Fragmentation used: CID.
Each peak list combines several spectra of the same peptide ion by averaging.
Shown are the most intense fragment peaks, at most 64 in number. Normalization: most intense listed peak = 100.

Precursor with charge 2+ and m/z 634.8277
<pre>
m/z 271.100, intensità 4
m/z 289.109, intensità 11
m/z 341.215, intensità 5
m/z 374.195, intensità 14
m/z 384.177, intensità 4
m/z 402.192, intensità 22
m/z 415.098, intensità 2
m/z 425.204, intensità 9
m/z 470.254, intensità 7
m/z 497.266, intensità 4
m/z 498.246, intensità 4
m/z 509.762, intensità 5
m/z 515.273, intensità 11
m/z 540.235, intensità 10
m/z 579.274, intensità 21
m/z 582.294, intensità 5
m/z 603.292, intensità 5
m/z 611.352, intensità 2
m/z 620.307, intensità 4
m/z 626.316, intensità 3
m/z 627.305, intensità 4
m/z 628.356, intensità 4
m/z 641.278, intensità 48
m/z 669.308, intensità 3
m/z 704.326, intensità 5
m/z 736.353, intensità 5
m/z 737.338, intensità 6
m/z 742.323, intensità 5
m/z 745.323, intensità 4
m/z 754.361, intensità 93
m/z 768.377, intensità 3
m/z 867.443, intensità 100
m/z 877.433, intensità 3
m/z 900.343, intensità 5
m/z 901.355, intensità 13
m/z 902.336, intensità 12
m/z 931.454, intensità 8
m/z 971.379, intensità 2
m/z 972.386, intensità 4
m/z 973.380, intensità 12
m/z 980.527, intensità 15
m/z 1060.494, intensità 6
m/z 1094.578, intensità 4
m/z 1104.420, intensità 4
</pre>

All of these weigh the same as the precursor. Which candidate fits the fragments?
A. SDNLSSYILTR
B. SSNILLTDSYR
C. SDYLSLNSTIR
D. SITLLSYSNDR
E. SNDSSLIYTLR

B, which is SSNILLTDSYR. Match counts for b and y ions: 1 for A, 11 for B, 1 for C, 1 for D and 1 for E.

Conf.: 99%
Identified fragments: 425.204 [y3], 540.235 [y4], 641.278 [y5], 754.361 [y6], 867.443 [y7], 980.527 [y8], 1094.578 [y9], 289.109 [b3], 402.192 [b4], 515.273 [b5], 628.356 [b6], 931.454 [b9], 736.353 [y6-H2O], 737.338 [y6-NH3], 582.294 [y10-H2O²⁺], 271.100 [b3-H2O], 384.177 [b4-H2O], 497.266 [b5-H2O], 498.246 [b5-NH3], 374.195 [a4], 341.215 [NIL internal]